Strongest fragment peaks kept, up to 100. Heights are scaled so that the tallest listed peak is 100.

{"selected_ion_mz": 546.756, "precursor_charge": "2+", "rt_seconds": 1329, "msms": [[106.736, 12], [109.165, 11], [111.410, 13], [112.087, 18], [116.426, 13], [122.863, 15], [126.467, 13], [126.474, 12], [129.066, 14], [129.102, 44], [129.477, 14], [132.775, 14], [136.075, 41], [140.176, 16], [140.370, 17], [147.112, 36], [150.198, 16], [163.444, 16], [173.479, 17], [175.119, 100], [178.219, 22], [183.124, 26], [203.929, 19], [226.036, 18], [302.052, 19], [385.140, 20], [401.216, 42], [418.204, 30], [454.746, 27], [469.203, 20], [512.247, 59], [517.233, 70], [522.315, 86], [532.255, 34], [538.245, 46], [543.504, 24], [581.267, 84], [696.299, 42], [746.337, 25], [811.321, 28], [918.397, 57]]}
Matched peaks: 175.119: y1 | 581.267: y5 | 696.299: y6 | 811.321: y7 | 183.124: b1 | 512.247: b4 | 918.397: b8 | 538.245: p-NH3(2+) | 112.087: R-NH3 immonium | 136.075: Y immonium
Best match: (+26.02)-RVDDAYGDR
Confidence in the match: 0.80

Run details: Source species: Flavobacterium johnsoniae UW101. Recorded for this sample: strain: UW101; extract: SDS-PAGE gel bands, trypsin digest. Proteins were digested with trypsin. The instrument used was Orbitrap Fusion Lumos.